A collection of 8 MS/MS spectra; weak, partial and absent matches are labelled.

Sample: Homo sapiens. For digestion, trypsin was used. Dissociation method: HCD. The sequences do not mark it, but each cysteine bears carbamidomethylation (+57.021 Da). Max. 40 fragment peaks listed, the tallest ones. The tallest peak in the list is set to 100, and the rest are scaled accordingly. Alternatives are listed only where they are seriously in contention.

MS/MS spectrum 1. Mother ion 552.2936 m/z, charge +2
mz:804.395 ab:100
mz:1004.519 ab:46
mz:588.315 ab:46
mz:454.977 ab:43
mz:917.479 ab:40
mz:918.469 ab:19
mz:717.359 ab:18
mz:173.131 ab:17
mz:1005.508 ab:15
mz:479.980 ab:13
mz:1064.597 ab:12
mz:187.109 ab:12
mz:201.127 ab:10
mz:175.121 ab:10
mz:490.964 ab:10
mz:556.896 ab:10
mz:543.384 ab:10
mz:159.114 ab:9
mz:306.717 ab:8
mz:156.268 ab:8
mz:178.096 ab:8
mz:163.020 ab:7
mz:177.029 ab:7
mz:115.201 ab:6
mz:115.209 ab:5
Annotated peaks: y1 +R = 175.121, y5 = 588.315, y6 +E = 717.359, y7 +S = 804.395, y8 +L = 917.479, y9 +S = 1004.519, b2 +VS = 187.109, a2 = 159.114, internal SL-CO = 173.131, internal SL = 201.127
Plausible peptides: {"VSLSEANVER": "leaning", "VSLSEAN(deam)VQR": "doubtful", "VSLSEANVQ(deam)R": "doubtful"}

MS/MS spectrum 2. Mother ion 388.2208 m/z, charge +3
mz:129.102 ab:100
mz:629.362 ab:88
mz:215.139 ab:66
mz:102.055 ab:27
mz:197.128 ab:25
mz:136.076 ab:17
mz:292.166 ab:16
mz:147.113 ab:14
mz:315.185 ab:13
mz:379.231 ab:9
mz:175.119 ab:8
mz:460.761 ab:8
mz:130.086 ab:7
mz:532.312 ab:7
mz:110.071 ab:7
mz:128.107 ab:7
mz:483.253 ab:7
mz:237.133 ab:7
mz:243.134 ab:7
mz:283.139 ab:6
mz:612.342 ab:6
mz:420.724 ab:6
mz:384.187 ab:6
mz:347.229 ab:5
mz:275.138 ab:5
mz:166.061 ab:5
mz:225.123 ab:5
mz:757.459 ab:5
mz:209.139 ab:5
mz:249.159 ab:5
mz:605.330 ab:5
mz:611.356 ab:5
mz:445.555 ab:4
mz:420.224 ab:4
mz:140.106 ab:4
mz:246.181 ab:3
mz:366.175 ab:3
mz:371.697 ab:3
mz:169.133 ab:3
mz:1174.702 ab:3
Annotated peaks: y1 +K = 147.113, y2 +V = 246.181, y3 +T = 347.229, y5 +GQ = 532.312, y6 +P = 629.362, y6 2+ = 315.185, y7 +K = 757.459, y7 2+ = 379.231, y8 2+ +Y = 460.761, b2 +(ac)-SI = 243.134, y1-H2O = 129.102, y1-NH3 = 130.086, y6-H2O = 611.356, b2-H2O = 225.123, a1 = 102.055, a2 = 215.139, internal PGQ = 283.139, internal YK = 292.166, internal PGQT = 384.187, internal PGQTV = 483.253, imm(Y) = 136.076
Plausible peptides: {"(ac)-SIYKPGQTVK": "confident"}
PTMs: acetylation on the N-terminus
Intensity explained: 78%
Organism: Homo sapiens

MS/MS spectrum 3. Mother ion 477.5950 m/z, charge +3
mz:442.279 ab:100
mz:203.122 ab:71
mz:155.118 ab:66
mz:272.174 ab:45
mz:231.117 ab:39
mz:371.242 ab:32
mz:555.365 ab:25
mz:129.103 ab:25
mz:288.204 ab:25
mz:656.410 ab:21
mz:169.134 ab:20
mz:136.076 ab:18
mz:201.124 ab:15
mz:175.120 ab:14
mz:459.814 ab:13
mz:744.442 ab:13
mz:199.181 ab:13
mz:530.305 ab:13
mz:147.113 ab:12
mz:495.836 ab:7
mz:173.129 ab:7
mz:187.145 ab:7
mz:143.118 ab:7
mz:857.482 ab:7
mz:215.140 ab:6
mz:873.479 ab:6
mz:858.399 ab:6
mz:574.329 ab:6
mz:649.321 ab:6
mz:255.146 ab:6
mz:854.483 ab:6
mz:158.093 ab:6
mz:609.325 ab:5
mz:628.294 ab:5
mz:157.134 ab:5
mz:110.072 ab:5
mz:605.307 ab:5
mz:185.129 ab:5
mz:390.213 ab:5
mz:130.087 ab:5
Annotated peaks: y1 +R = 175.120, y2 +P = 272.174, y3 +V = 371.242, y4 +A = 442.279, y5 +L = 555.365, y6 +T = 656.410, b2 +VM = 231.117, y1-NH3 = 158.093, y2-NH3 = 255.146, y8-H2O = 854.483, b8-H2O = 858.399, a2 = 203.122, internal LA-CO = 157.134, internal VT-CO = 173.129, internal LA = 185.129, internal TL-CO = 187.145, internal VT = 201.124, internal TL = 215.140
Plausible peptides: {"VMVTQSETLAVPR": "confident"}
PTMs: none
Intensity explained: 59%
Organism: Homo sapiens

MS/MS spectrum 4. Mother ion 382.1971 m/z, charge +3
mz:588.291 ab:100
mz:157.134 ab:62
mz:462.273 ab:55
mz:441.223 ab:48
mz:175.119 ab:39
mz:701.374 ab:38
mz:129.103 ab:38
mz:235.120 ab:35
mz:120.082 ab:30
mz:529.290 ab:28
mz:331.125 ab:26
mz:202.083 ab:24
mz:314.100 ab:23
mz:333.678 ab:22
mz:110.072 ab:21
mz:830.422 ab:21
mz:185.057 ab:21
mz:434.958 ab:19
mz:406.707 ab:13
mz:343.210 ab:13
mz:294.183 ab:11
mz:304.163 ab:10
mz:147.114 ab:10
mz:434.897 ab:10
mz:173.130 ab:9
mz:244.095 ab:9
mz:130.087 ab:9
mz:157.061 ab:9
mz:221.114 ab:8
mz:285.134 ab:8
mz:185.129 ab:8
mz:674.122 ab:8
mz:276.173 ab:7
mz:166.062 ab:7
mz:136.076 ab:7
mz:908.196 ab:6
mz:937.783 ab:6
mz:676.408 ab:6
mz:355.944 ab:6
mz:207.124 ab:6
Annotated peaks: y1 +R = 175.119, y2 +E = 304.163, y3 +H = 441.223, y3 2+ = 221.114, y4 +F = 588.291, y5 +I = 701.374, y6 +Q(deam) = 830.422, y6-H2O 2+ = 406.707, a2 = 173.130, internal SN = 202.083, internal NQ(deam) = 244.095, internal FH = 285.134, internal SNQ(deam) = 331.125, imm(H) = 110.072, imm(F) = 120.082
Plausible peptides: {"ISNQ(deam)IFHER": "fairly confident", "ISN(deam)QIFHER": "doubtful"}
PTMs: deamidation on Q4
Intensity explained: 49%
Organism: Homo sapiens

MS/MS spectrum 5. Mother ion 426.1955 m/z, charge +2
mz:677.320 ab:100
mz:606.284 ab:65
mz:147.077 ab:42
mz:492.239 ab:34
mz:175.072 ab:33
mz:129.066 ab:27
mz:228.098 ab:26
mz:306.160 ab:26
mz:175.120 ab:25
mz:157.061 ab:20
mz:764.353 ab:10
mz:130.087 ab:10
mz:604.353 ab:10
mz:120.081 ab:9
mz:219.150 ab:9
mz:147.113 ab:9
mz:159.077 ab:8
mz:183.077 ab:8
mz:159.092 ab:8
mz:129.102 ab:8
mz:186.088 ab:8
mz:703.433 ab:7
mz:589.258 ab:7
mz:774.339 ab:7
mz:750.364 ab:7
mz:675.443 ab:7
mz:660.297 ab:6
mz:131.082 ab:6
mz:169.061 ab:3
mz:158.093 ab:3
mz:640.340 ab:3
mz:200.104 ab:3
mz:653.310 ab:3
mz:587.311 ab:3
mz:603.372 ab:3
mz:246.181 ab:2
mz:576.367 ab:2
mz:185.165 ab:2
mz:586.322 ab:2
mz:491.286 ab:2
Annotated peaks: y1 +R = 175.120, y2 +M = 306.160, y3 +W = 492.239, y4 +N = 606.284, y5 +A = 677.320, y6 +S = 764.353, b2 +SS = 175.072, y1-NH3 = 158.093, y4-NH3 = 589.258, y5-NH3 = 660.297, b2-H2O = 157.061, b3-H2O = 228.098, a2 = 147.077, internal SA-CO = 131.082, internal SA = 159.077, internal AN = 186.088, imm(W) = 159.092
Plausible peptides: {"SSANWMR": "confident"}
PTMs: none
Intensity explained: 75%
Organism: Homo sapiens

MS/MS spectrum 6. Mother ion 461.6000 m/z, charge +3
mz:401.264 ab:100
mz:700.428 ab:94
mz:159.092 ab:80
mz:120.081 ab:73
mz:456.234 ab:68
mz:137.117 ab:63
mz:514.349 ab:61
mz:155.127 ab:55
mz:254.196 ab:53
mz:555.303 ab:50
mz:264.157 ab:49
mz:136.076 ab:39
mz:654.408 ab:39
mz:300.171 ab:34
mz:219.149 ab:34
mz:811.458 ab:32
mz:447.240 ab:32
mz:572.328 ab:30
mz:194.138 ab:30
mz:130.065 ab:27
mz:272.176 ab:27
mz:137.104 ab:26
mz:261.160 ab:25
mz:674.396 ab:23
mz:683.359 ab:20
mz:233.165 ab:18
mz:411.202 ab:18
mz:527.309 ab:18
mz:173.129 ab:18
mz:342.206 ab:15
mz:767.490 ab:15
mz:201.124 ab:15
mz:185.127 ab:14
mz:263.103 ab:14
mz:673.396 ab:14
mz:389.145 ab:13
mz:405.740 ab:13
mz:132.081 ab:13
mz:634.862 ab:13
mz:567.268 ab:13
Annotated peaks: y2 +PR = 272.176, y9 2+ = 634.862, b5 2+ = 342.206, y5-NH3 = 683.359, imm(W) = 159.092
Plausible peptides: {"(carb)-ARRKQWIEPR": "tentative"}

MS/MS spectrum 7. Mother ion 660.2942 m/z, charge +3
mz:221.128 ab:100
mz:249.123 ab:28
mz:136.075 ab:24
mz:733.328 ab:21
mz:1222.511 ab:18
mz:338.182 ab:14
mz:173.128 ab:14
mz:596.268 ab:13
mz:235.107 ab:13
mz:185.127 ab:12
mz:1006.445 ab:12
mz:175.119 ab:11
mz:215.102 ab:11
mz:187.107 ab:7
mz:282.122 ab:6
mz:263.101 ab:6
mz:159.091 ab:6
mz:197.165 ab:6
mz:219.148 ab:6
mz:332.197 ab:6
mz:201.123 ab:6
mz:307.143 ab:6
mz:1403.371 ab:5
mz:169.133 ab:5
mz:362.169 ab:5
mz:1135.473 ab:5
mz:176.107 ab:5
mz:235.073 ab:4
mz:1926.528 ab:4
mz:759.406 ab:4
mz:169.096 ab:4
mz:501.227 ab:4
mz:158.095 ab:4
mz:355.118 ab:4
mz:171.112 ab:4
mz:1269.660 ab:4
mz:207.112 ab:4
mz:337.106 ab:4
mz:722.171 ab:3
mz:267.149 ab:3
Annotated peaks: y1 +R = 175.119, y2 +Y = 338.182, y4 +EE = 596.268, y5 +H = 733.328, y7 +CL = 1006.445, y8 +Q(deam) = 1135.473, y9 +S = 1222.511, b2 +TF = 249.123, y1-NH3 = 158.095, a2 = 221.128, internal VD-CO = 187.107, internal FS-CO = 207.112, internal VD = 215.102, internal FS = 235.107, internal DF = 263.101, internal FVD = 362.169, imm(Y) = 136.075
Plausible peptides: {"TFVDFFSQ(deam)CLHEEYR": "confident"}
PTMs: deamidation on Q8
Intensity explained: 70%
Organism: Homo sapiens

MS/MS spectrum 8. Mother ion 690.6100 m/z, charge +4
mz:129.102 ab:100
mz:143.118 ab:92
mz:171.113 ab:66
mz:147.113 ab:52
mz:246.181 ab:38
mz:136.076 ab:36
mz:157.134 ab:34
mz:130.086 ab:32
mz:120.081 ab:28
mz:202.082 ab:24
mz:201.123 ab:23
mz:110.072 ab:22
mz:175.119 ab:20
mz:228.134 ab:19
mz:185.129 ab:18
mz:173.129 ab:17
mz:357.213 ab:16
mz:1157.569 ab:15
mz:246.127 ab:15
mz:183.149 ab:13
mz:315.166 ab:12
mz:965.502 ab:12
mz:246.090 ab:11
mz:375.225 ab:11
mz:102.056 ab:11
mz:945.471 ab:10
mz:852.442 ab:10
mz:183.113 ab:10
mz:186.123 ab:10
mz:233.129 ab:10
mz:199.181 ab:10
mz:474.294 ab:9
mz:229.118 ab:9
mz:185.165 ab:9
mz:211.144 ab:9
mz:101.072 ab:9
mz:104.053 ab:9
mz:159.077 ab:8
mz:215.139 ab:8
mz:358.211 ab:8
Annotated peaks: y1 +K = 147.113, y2 +V = 246.181, y3 +E = 375.225, y4 +V = 474.294, y10 = 1157.569, y16 2+ = 965.502, b2 +VA = 171.113, y1-H2O = 129.102, y1-NH3 = 130.086, y3-H2O = 357.213, a2 = 143.118, internal AL-CO = 157.134, internal LS-CO = 173.129, internal LS-H2O = 183.113, internal AL = 185.129, internal LS = 201.123, internal SN = 202.082, internal NL = 228.134, internal ID = 229.118, internal NM = 246.090, internal LSN = 315.166, imm(E) = 102.056, imm(M) = 104.053, imm(Y) = 136.076
Plausible peptides: {"VALSNMNVIDRKPYPDDENLVEVK with an M+1 precursor": "fairly confident"}
PTMs: none
Intensity explained: 77%